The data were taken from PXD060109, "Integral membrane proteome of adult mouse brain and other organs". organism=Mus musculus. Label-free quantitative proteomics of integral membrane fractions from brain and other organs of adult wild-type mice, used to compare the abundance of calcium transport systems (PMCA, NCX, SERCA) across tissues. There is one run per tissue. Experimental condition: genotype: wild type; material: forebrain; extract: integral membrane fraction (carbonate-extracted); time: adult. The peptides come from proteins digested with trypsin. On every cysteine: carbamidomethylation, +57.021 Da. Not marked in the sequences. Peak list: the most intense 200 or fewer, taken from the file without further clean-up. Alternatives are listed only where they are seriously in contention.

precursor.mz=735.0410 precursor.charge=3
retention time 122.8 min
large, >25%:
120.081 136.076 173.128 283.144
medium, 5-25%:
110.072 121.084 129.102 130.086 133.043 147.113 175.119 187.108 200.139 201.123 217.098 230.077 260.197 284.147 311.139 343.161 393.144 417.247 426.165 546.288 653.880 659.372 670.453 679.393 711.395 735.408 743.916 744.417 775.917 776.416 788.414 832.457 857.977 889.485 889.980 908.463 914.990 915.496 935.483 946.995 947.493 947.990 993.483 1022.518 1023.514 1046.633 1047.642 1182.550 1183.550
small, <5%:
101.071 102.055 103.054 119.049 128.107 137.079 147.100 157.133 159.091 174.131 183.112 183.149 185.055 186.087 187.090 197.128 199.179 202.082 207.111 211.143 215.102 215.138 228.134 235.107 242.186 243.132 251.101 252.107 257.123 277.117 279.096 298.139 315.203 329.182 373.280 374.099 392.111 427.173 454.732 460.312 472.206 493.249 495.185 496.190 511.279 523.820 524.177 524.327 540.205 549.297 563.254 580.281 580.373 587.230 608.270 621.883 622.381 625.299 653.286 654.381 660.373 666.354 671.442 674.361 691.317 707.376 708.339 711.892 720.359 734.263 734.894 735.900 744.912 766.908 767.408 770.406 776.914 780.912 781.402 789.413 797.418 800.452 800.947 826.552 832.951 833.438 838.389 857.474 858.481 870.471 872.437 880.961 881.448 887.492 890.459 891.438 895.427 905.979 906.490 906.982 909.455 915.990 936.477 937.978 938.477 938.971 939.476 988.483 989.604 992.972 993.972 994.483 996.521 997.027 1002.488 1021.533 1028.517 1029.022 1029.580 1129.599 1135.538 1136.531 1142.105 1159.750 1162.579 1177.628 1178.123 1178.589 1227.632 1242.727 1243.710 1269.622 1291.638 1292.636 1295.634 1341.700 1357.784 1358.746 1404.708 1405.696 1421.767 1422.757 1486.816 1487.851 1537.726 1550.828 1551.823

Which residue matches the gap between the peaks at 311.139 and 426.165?
The difference is 115.026, which corresponds to aspartate (D), residue mass 115.027.

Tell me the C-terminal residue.
Lysine (K).

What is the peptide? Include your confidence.
FYDNIEDM(ox)IGYRPLSLIK
Assignment confidence: 0.99

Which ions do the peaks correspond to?
102.055 -> immonium E, 120.081 -> immonium F, 121.084 -> immonium F 13C, 129.102 -> y1-H2O, 130.086 -> y1-NH3, 136.076 -> immonium Y, 137.079 -> immonium Y 13C, 147.113 -> y1, 173.128 -> LS-CO internal, 174.131 -> LS-CO internal 13C, 183.112 -> LS-H2O internal, 183.149 -> PL-CO internal, 200.139 -> NI-CO internal, 201.123 -> LS internal, 202.082 -> DN-CO internal, 211.143 -> PL internal, 215.138 -> IE-CO internal, 228.134 -> NI internal, 230.077 -> DN internal, 242.186 -> y2-H2O, 243.132 -> IE internal, 251.101 -> YD-CO internal, 260.197 -> y2, 279.096 -> YD internal, 283.144 -> a2, 284.147 -> a2 13C, 311.139 -> b2, 343.161 -> DNI internal, 373.280 -> y3, 374.099 -> EDM(ox)-H2O internal, 392.111 -> EDM(ox) internal, 426.165 -> b3, 460.312 -> y4, 472.206 -> DNIE internal, 523.820 -> y9++, 524.327 -> y9++ 13C, 540.205 -> b4, 621.883 -> y11-CH4SO++, 622.381 -> y11-CH4SO++ 13C, 625.299 -> a5, 653.286 -> b5, 653.880 -> y11++, 654.381 -> y11++ 13C, 670.453 -> y6, 679.393 -> y12-CH4SO++, 711.395 -> y12++, 711.892 -> y12++ 13C, 743.916 -> y13-CH4SO++, 744.417 -> y13-CH4SO++ 13C, 744.912 -> y13-CH4SO++ 13C2, 766.908 -> y13-H2O++, 767.408 -> y13-H2O++ 13C, 775.917 -> y13++, 776.416 -> y13++ 13C, 776.914 -> y13++ 13C2, 800.452 -> y14-CH4SO++, 826.552 -> y7, 832.457 -> y14++, 857.474 -> y15-CH4SO++, 857.977 -> y15-CH4SO++ 13C, 858.481 -> y15-CH4SO++ 13C2, 880.961 -> y15-NH3++, 889.485 -> y15++, 889.980 -> y15++ 13C, 914.990 -> y16-CH4SO++, 915.496 -> y16-CH4SO++ 13C, 937.978 -> y16-H2O++, 938.477 -> y16-NH3++, 938.971 -> y16-NH3++ 13C, 939.476 -> y16-NH3++ 13C2, 946.995 -> y16++, 947.493 -> y16++ 13C, 947.990 -> y16++ 13C2, 989.604 -> y8, 996.521 -> y17-CH4SO++, 997.027 -> y17-CH4SO++ 13C, 1028.517 -> y17++, 1029.022 -> y17++ 13C, 1046.633 -> y9, 1047.642 -> y9 13C, 1357.784 -> y12-CH4SO, 1421.767 -> y12, 1486.816 -> y13-CH4SO, 1550.828 -> y13, 1551.823 -> y13 13C

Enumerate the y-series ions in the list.
y1, y2, y3, y4, y6, y7, y8, y9, y11, y12, y13, y14, y15, y16 and y17.